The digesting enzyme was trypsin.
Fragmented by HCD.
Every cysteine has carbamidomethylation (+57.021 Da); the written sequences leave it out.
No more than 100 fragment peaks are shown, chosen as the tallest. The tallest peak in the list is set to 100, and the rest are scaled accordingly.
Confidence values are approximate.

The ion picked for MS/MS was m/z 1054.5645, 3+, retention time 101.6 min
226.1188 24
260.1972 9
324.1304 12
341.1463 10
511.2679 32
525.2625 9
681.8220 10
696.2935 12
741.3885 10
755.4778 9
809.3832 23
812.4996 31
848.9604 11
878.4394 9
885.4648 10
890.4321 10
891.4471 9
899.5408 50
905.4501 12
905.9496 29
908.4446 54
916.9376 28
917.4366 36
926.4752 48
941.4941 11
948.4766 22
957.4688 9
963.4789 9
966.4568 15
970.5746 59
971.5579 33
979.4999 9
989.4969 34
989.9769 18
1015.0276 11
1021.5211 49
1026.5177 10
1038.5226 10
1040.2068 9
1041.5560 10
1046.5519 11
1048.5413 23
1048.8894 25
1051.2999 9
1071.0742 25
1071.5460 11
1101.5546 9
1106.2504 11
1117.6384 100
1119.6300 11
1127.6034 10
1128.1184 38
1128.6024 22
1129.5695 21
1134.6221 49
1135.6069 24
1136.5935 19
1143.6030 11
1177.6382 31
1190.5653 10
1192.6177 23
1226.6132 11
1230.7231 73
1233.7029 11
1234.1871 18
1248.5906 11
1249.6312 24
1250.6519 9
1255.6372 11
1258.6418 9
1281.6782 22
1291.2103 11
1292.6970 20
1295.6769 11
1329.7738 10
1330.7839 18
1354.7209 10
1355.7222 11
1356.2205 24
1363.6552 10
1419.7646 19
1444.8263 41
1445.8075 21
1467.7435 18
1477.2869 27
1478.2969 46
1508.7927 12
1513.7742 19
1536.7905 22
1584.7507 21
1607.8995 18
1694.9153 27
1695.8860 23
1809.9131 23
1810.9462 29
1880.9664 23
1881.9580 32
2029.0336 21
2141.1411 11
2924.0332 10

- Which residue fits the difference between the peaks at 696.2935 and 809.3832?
  Between the peaks lies a gap of 113.0897, matching leucine or isoleucine (L/I), for which the residue mass is 113.0841.

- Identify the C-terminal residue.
  The residue is lysine (K).

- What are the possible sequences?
  - HADKEDLVILFADSYDVLFASGPRELLK [fairly high, 90%]

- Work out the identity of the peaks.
  y2 at 260.1972, y6 at 755.4778, y7 at 812.4996, y8 at 899.5408, y9 at 970.5746, y10 at 1117.6384, y11 at 1230.7231, y12 at 1329.7738, y13 at 1444.8263, y14 at 1607.8995, y15 at 1694.9153, y16 at 1809.9131, y17 at 1880.9664, y19 at 2141.1411, y19 2+ at 1071.0742, y20 2+ at 1127.6034, y22 2+ at 1233.7029, y23 2+ at 1291.2103, y24 2+ at 1355.7222, y25 2+ at 1419.7646, y26 2+ at 1477.2869, b3 at 324.1304, b6 at 696.2935, b7 at 809.3832, b8 at 908.4446, b9 at 1021.5211, b9 2+ at 511.2679, b10 at 1134.6221, b11 at 1281.6782, b13 at 1467.7435, b16 2+ at 916.9376, b17 2+ at 966.4568, b8-H2O at 890.4321, b14-H2O at 1536.7905, b17-H2O 2+ at 957.4688, p-H2O 3+ at 1048.5413, p-NH3 3+ at 1048.8894, b16 2+ iso1 at 917.4366, y24 2+ iso1 at 1356.2205, y17 iso1 at 1881.9580

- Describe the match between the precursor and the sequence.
  A theoretical m/z of 1054.5554 puts the error at +8.6 ppm.